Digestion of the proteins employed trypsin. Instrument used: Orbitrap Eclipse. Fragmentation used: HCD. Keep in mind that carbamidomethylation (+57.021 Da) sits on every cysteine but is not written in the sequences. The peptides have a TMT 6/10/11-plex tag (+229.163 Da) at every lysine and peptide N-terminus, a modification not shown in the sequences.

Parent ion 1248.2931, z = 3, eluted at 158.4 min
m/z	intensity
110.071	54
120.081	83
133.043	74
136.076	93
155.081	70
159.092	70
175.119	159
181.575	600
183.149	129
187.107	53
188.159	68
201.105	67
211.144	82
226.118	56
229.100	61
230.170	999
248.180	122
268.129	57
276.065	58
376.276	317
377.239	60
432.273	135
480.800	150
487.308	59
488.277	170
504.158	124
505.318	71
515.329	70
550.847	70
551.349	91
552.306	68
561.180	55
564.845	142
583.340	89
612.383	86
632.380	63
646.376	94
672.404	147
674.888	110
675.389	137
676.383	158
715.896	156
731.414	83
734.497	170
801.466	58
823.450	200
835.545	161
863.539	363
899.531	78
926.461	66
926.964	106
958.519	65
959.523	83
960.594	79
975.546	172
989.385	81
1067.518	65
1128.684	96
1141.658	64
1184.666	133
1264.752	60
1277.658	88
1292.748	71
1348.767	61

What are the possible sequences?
{"FKEPPAYGPMCDILWSDPLEDFGNEK": "99%"}

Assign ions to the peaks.
y1 (376.28); y2 (505.32); y4 (676.38); y5 (823.45); y7 (1067.52); y9 (1277.66); b1 (377.24); b2 (734.50); b3 (863.54); b3^2+ (432.27); b4 (960.59); b4^2+ (480.80); b6 (1128.68); b6^2+ (564.85); b7^2+ (646.38); b8 (1348.77); b8^2+ (674.89); b12^2+ (926.46); y2-H2O (487.31); a3 (835.55); internal PMCD (504.16); imm(F) (120.08); imm(C(cam)) (133.04); imm(Y) (136.08); imm(W) (159.09); whole tag (230.17); b8^2+ iso1 (675.39); b12^2+ iso1 (926.96)

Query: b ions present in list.
b1, b2, b3, b4, b6, b7, b8 and b12.

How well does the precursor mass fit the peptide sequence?
The theoretical value, m/z 1248.2962, yields a relative error of -2.5 ppm.

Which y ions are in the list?
y1, y2, y4, y5, y7 and y9.